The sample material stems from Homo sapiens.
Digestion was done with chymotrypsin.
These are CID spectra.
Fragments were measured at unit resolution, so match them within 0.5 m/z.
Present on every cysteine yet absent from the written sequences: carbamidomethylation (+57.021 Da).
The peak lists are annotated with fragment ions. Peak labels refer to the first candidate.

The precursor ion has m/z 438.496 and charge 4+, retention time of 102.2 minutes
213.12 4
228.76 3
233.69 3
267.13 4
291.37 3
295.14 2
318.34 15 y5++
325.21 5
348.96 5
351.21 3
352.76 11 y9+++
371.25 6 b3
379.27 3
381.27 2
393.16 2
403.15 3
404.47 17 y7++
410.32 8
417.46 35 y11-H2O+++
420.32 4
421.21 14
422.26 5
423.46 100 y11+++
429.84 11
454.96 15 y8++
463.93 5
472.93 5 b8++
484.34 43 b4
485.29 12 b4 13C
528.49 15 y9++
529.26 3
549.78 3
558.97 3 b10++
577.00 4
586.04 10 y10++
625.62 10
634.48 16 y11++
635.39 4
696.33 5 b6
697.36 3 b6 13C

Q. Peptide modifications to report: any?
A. Nope.

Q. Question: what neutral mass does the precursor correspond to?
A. 1749.955 Da, calculated as (m/z − 1.00728) × 4.

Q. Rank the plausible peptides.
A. RITLPDFTGDLRIPH
How sure: 0.99

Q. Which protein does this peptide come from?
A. Lipopolysaccharide-binding protein (LBP, P18428), residues 56 to 70.

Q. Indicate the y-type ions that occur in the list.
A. y5, y7, y8, y9, y10 and y11.

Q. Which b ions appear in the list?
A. b3, b4, b6, b8 and b10.